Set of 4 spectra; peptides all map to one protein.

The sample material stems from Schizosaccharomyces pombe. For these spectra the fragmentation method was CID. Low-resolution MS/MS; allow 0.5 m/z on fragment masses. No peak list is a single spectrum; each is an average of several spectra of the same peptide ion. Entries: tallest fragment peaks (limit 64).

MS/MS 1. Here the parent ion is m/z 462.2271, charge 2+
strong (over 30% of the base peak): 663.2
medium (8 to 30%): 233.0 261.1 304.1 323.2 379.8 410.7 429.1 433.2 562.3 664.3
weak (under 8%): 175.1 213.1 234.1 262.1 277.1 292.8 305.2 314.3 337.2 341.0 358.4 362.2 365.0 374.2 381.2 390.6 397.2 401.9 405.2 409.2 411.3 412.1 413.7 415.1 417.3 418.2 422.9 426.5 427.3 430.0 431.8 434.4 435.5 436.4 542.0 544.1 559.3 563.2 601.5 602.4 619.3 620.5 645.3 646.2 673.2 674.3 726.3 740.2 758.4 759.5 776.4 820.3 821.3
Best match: FLTEEER
Probability: 0.99
Fragment matches:
175.1 → y1
233.0 → a2
261.1 → b2
304.1 → y2
323.2 → y5-H2O 2+
362.2 → b3
379.8 → y6-H2O 2+
415.1 → y3-H2O
433.2 → y3
434.4 → y3 iso1
562.3 → y4
563.2 → y4 iso1
645.3 → y5-H2O
663.2 → y5
664.3 → y5 iso1
758.4 → y6-H2O
776.4 → y6

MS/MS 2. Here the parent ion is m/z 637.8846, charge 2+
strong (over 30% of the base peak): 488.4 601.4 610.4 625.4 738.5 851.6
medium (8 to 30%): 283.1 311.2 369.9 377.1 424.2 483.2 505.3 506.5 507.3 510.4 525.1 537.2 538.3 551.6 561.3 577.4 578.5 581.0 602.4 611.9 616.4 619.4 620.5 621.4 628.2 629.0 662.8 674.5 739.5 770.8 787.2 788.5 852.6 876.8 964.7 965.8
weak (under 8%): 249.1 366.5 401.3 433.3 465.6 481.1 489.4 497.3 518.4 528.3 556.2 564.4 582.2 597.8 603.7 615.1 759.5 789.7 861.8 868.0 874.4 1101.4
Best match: FYLLHLSLLR
Probability: 0.99
Fragment matches:
283.1 → a2
311.2 → b2
369.9 → y6 2+
401.3 → y3
424.2 → b3
488.4 → y4
489.4 → y4 iso1
537.2 → b4
564.4 → y9 2+
601.4 → y5
602.4 → y5 iso1
629.0 → prec-H2O 2+
674.5 → b5
738.5 → y6
739.5 → y6 iso1
759.5 → a6
851.6 → y7
852.6 → y7 iso1
874.4 → b7
964.7 → y8
965.8 → y8 iso1

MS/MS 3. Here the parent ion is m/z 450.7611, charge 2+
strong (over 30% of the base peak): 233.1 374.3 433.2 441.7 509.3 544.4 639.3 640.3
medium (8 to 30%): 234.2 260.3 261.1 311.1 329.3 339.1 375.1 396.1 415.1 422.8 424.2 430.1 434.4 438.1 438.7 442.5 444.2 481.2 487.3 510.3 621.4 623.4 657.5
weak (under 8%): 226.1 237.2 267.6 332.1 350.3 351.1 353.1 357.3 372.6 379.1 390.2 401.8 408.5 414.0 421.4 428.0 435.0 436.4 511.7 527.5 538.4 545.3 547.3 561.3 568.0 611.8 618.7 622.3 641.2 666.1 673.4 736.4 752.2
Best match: ENIGLNLK
Probability: 0.99
Fragment matches:
226.1 → b2-H2O
260.3 → y2
329.3 → a3 or y6 2+
374.3 → y3
375.1 → y3 iso1
441.7 → prec-H2O 2+
487.3 → y4
509.3 → b5-H2O
544.4 → y5
545.3 → y5 iso1
623.4 → b6-H2O
657.5 → y6
736.4 → b7-H2O

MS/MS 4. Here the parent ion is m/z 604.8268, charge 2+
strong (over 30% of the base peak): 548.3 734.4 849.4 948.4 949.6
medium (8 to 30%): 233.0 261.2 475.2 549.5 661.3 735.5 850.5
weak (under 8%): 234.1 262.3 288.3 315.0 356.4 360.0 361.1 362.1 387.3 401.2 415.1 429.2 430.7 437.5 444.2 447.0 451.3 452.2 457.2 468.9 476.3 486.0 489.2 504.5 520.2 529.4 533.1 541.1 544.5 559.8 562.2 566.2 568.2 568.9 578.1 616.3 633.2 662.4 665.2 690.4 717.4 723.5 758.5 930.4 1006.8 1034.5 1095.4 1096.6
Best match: IFVDWPYLR
Probability: 0.99
Fragment matches:
233.0 → a2
261.2 → b2
451.3 → y3
452.2 → y3 iso1
475.2 → b4
476.3 → b4 iso1
548.3 → y4
661.3 → b5
662.4 → b5 iso1
734.4 → y5
735.5 → y5 iso1
758.5 → b6
849.4 → y6
850.5 → y6 iso1
930.4 → y7-H2O
948.4 → y7
949.6 → y7 iso1
1034.5 → b8
1095.4 → y8
1096.6 → y8 iso1

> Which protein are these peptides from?
5'-3' exoribonuclease 1 (exo2, P40383).

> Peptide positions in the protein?
FYLLHLSLLR (245-254), FLTEEER (647-653), IFVDWPYLR (776-784), ENIGLNLK (989-996).

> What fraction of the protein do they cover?
Coverage: 34 of 1328 residues, 3%.